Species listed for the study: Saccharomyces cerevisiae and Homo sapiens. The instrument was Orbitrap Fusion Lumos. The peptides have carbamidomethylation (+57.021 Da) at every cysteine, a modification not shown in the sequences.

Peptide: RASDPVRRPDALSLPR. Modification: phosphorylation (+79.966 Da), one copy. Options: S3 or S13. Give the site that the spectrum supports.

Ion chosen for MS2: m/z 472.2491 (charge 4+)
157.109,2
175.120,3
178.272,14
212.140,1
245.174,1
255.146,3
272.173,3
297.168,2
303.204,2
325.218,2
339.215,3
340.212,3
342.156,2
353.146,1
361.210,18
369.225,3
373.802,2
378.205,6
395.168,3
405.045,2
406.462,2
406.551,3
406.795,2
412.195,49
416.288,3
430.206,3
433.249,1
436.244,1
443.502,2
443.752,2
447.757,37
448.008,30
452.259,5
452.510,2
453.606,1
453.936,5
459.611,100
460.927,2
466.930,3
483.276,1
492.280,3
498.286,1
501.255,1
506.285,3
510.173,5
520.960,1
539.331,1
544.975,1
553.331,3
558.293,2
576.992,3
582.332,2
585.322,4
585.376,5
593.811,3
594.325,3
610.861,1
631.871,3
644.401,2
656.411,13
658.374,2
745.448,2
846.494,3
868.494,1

It is S3, and not S13, that fits y12+++ at 459.611, b4 at 510.173 and y6 at 656.411. Result: site S3, RAS[Phospho]DPVRRPDALSLPR.

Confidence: very high, 99%
Annotation:
459.61	y12+++
412.20	b4-H3PO4
447.76	precursor-H3PO4++++
448.01	precursor-H3PO4++++ isotope
656.41	y6
510.17	b4
585.38	y5
175.12	y1
272.17	y2
631.87	y11-NH3++
255.15	y2-NH3
297.17	b3-H3PO4
157.11	y1-H2O
501.26	b13+++
868.49	y8